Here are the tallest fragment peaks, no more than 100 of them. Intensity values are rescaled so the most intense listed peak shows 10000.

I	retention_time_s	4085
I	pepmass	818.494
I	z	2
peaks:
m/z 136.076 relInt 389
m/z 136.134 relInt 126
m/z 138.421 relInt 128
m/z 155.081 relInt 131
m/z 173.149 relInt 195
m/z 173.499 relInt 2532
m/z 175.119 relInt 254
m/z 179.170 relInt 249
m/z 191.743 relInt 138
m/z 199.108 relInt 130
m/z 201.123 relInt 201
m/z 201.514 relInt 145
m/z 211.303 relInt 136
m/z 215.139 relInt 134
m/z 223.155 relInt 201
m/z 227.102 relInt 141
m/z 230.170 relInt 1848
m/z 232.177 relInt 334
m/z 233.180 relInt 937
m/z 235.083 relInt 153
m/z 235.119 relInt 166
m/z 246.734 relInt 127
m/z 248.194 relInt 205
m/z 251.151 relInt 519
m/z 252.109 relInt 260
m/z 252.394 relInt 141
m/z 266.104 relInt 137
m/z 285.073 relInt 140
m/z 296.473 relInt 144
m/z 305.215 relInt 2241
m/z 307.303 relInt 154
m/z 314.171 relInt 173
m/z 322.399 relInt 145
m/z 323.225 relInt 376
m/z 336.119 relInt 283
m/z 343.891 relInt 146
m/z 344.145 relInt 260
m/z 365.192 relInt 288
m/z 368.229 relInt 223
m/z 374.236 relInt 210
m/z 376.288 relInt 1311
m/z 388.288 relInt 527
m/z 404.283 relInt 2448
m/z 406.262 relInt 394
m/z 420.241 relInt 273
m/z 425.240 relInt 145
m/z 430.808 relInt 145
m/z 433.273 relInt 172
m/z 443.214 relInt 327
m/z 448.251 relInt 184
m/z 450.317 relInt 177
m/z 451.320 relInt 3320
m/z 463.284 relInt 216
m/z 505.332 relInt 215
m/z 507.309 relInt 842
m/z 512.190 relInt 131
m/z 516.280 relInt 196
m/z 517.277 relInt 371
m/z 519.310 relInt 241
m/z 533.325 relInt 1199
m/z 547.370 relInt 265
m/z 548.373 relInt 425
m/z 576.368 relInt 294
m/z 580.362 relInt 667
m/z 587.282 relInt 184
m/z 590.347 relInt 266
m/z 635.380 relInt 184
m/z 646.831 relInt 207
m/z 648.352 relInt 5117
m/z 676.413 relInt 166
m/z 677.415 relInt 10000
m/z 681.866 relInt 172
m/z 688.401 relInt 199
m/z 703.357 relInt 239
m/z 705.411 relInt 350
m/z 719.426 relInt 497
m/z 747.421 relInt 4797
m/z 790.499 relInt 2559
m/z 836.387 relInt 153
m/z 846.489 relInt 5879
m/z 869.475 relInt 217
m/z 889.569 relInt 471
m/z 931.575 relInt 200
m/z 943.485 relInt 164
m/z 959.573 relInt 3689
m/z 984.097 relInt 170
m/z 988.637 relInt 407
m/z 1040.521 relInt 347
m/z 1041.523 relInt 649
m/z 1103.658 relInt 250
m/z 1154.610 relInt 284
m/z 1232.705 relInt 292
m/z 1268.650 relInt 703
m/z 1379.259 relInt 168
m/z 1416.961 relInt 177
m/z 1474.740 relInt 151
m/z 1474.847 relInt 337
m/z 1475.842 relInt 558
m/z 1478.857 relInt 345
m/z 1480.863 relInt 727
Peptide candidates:
1. [TMTpro]-VEDVVLPEK[TMTpro] - almost certain, 99%
PTMs: a TMTpro tag on the N-terminus and a TMTpro tag on K9
Calculated monoisotopic mass: 1634.9740 Da
Share of listed intensity explained: 66%
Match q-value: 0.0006
Precursor neutral mass: 1634.973 Da
Residues the ladder does not order: none
Fragment annotation:
int PE-CO 199.108
int PE 227.102
intact tag 305.215
int DVV 314.171
int EDV 344.145
a1 376.288
b1 404.283
int EDVV 443.214
y1 451.320
a2 505.332
b2 533.325
y2 580.362
b3 648.352
y3 677.415
a4 719.426
b4 747.421
y4 790.499
b5 846.489
y5 889.569
a6 931.575
b6 959.573
y6 988.637
y7 1103.658
y8 1232.705

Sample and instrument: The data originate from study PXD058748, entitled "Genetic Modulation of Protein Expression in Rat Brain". organism=Rattus norvegicus. Sample conditions: material: whole brain. Enzyme: trypsin. These are HCD spectra acquired on Orbitrap Fusion.